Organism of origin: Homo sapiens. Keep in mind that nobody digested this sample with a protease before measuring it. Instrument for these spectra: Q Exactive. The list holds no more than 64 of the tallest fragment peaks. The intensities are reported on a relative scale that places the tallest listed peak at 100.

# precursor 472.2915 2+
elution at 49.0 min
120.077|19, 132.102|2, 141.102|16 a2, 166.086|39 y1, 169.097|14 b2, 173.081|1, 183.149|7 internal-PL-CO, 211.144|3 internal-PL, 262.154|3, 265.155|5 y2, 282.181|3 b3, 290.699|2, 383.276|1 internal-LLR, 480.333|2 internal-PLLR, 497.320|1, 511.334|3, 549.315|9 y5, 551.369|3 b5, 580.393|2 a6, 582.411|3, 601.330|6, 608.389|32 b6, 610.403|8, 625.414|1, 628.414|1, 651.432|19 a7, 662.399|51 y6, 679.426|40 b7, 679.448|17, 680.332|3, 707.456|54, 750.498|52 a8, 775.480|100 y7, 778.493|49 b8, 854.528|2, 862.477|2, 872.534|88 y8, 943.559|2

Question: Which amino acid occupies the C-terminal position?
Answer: Residue: phenylalanine (F).

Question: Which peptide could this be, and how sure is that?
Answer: APLLRGAVF
Chance of being right: 99%

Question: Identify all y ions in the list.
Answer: y1, y2, y5, y6, y7 and y8.

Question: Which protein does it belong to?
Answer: Tuberin (TSC2, P49815), residues 289 to 297.

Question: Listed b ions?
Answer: b2, b3, b5, b6, b7 and b8.

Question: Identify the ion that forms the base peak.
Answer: m/z 775.480 corresponds to y7, i.e. the last 7 residues (LLRGAVF), charge 1+.